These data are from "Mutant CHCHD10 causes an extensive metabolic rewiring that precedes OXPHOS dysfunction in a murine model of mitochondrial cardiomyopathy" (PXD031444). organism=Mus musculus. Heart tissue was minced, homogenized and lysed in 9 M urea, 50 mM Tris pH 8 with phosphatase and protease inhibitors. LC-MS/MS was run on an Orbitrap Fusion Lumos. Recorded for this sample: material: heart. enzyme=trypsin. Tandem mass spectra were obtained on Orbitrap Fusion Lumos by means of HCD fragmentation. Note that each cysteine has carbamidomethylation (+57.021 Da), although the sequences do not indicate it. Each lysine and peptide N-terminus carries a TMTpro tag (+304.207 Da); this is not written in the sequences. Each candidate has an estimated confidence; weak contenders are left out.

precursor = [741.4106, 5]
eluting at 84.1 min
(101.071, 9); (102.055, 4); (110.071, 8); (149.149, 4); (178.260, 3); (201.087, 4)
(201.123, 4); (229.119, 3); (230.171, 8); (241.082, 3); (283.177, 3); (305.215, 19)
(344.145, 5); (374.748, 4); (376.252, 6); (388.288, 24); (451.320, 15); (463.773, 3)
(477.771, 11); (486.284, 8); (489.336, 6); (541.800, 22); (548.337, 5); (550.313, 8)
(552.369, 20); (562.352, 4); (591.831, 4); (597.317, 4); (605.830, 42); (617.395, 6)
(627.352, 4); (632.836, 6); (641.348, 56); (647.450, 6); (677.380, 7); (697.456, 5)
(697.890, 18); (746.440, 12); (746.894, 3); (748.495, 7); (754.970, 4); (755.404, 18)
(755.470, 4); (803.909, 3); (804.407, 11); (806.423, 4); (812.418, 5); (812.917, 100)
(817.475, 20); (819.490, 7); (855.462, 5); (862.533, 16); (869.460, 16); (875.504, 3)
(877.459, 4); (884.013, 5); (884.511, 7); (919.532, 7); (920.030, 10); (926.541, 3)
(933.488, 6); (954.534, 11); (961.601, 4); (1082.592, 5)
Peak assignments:
mz,ion
451.320,y1
552.369,y2
748.495,y4
374.748,y4^2
862.533,y5
961.601,y6
697.456,y7^2
754.970,y8^2
819.490,y9^2
884.013,y10^2
919.532,y11^2
376.252,b1
489.336,b2
617.395,b3
746.440,b4
817.475,b5
954.534,b6
477.771,b6^2
1082.592,b7
541.800,b7^2
605.830,b8^2
641.348,b9^2
697.890,b10^2
755.404,b11^2
812.917,b12^2
869.460,b13^2
933.488,b14^2
875.504,y10-NH3^2
597.317,b8-NH3^2
632.836,b9-NH3^2
746.894,b11-NH3^2
803.909,b12-H2O^2
804.407,b12-NH3^2
926.541,a6
201.087,int EA
201.123,int LD-CO
229.119,int LD
344.145,int LDD
548.337,int DK
677.380,int EDK
806.423,int EEDK
101.071,immonium Q
102.055,immonium E
110.071,immonium H
305.215,tag ion
755.470,y8^2 13C
884.511,y10^2 13C
920.030,y11^2 13C
Call: ALQEAHQQALDDLQAEEDKVNT(-18.01)LTK
How sure: leaning
Runners-up: none
Precursor neutral mass: 3702.017 Da